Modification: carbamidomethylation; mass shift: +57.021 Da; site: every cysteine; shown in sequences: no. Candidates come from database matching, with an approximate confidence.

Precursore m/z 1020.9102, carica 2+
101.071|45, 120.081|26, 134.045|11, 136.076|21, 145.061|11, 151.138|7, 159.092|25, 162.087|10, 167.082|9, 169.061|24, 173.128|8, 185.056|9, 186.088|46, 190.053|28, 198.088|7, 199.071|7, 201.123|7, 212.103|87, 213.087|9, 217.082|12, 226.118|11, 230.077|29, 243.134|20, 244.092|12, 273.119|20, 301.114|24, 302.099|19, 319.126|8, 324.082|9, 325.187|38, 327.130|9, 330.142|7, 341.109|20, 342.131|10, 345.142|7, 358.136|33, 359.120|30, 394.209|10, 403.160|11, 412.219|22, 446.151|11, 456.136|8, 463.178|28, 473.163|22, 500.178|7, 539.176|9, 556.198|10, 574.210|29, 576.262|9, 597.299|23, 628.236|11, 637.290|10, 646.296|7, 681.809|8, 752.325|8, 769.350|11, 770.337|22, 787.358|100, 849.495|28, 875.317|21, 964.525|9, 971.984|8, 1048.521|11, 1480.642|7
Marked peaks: 134.05 [y1 +D], 319.13 [y3 +QG], 463.18 [y5 +SG], 576.26 [y6 +L], 787.36 [y8 +PN], 230.08 [b2 +ND], 358.14 [b3 +Q], 473.16 [b4 +D], 574.21 [b5 +T], 875.32 [b7 +WD], 301.11 [y3-H2O], 302.10 [y3-NH3], 359.12 [y4-NH3], 446.15 [y5-NH3], 769.35 [y8-H2O], 770.34 [y8-NH3], 341.11 [b3-NH3], 456.14 [b4-NH3], 556.20 [b5-H2O], 330.14 [a3], 145.06 [int SG], 173.13 [int LS-CO], 186.09 [int GQ], 199.07 [int DT-H2O], 201.12 [int LS], 212.10 [int PN], 213.09 [int N[Deamidated]P], 217.08 [int DT], 244.09 [int DQ], 273.12 [int SGQ], 325.19 [int PNL], 327.13 [int N[Deamidated]PN], 345.14 [int QDT], 403.16 [int DTW], 412.22 [int PNLS], 597.30 [int PNLSGQ], 101.07 [immonium Q], 136.08 [immonium Y], 159.09 [immonium W]
Best candidate: NDQDTWDYTN[Deamidated]PNLSGQGD (favoured, 75%); alternatively NDQDTWDYTNPNLSGQGD selected as M+1 (outside chance, 25%)

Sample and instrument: Origin (species): Homo sapiens. Recorded for this sample: material: T lymphocyte nuclei; extract: TiO2 phosphopeptide enrichment; silac mix: resting vs IL-2 stimulated 5 min. Fragmentation technique: HCD.